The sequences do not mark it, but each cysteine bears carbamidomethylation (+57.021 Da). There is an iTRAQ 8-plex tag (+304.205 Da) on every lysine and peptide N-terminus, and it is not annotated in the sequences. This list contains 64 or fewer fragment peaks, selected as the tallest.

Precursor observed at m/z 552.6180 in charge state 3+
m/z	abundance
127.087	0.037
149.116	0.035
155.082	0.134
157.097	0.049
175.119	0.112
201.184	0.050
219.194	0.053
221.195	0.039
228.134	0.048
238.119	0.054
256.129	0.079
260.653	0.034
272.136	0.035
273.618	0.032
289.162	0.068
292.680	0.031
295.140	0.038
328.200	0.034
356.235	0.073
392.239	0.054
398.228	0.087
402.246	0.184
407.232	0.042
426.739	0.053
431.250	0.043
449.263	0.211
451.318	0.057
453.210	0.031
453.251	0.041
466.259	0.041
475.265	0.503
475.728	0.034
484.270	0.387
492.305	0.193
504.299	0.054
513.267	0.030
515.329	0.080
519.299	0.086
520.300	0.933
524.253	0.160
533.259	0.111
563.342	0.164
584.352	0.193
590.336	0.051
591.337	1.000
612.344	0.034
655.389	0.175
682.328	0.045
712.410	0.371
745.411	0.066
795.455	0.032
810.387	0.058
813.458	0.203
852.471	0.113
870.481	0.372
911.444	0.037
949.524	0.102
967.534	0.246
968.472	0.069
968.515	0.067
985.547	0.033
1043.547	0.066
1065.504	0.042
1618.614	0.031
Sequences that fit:
- SGAAPGTGAS[+79.9663]LLNR (secure)
Elemental formula: C59[13C]7H115N21[15N]O25P; Monoisotopic mass: 1654.8347 Da; Mass error: -1.5 ppm; Matched intensity: 77%; Cleavages seen: 12 of 13; Measured neutral mass: 1654.832 Da; Residues whose order the peaks leave open: G8-A9
Ion assignments: b4 at 591.34, b3 at 520.30, y10-H3PO4^2 at 484.27, y9-H3PO4 at 870.48, y7-H3PO4 at 712.41, y10-H3PO4 at 967.53, b2 at 449.26, y8-H3PO4 at 813.46, a3 at 492.31, y5-H3PO4 at 584.35, y3 at 402.25, y6-H3PO4 at 655.39, a4 at 563.34, y10-H2O^2 at 524.25, int PG at 155.08, y1 at 175.12, y10^2 at 533.26, y4 at 515.33, int PGT at 256.13, y9 at 968.47, y2 at 289.16, b6 at 745.41, b10-H3PO4 at 1043.55, y7 at 810.39, b1 at 392.24, int PGT-H2O at 238.12, int LN at 228.13, y5 at 682.33, b2-H2O at 431.25, y8-H3PO4^2 at 407.23, y10 at 1065.50, int PG-CO at 127.09, y8 at 911.44, y2-NH3 at 272.14, y6-H3PO4^2 at 328.20, y9-H2O^2 at 475.73, y5-H3PO4^2 at 292.68

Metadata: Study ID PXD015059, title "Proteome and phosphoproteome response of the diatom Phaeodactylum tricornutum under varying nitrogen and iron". Biological source: Phaeodactylum tricornutum. Experimental condition: material: cells; fraction: fraction 2. Measurements were performed with LTQ Orbitrap Velos as the instrument.